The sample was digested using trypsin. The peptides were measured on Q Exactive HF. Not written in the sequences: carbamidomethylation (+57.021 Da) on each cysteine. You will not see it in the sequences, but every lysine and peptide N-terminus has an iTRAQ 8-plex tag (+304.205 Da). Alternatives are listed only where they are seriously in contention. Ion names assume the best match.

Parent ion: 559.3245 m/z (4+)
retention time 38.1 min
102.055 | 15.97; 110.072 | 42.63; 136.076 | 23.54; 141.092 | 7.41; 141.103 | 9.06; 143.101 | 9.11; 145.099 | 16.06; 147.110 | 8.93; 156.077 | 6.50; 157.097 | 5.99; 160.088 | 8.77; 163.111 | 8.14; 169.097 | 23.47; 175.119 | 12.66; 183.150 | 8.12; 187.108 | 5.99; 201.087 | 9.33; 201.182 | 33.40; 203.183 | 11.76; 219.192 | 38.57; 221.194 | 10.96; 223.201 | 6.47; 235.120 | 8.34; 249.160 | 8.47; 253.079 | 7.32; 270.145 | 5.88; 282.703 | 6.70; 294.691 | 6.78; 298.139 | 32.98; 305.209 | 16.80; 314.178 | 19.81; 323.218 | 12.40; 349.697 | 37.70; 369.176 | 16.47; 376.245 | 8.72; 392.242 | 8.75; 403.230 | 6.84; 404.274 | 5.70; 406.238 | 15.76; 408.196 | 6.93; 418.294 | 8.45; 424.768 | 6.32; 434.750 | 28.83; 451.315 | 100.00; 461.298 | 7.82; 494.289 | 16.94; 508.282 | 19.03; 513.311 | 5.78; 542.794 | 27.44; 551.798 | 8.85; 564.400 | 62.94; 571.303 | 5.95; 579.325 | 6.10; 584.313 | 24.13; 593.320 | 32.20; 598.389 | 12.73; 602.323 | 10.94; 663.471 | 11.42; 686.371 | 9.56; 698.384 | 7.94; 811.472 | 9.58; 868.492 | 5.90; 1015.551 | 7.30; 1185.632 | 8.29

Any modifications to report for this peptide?
No reportable modification.

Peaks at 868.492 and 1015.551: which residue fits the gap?
The gap equals 147.059 and corresponds to phenylalanine (F), which has a residue mass of 147.068.

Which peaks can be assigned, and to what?
| m/z | ion |
|---|---|
| 451.315 | y1+ +K |
| 564.400 | y2+ +I |
| 282.703 | y2++ |
| 663.471 | y3+ +V |
| 376.245 | b1+ +A |
| 513.311 | b2+ +H |
| 314.178 | b3++ +N |
| 698.384 | b4+ +A |
| 349.697 | b4++ |
| 811.472 | b5+ +I |
| 406.238 | b5++ |
| 868.492 | b6+ +G |
| 434.750 | b6++ |
| 1015.551 | b7+ +F |
| 508.282 | b7++ |
| 551.798 | b8++ +S |
| 602.323 | b9++ +T |
| 686.371 | b11++ +PA |
| 542.794 | b8-H2O++ |
| 1185.632 | b9-H2O+ |
| 593.320 | b9-H2O++ |
| 141.103 | PA-CO internal |
| 169.097 | PA internal |
| 201.087 | AE internal |
| 270.145 | TPA internal |
| 298.139 | PAE internal |
| 369.176 | PAEA internal |
| 102.055 | imm. E |
| 110.072 | imm. H |
| 305.209 | whole tag |

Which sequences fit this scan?
AHNAIGFSTPAEAVIK, probability 99%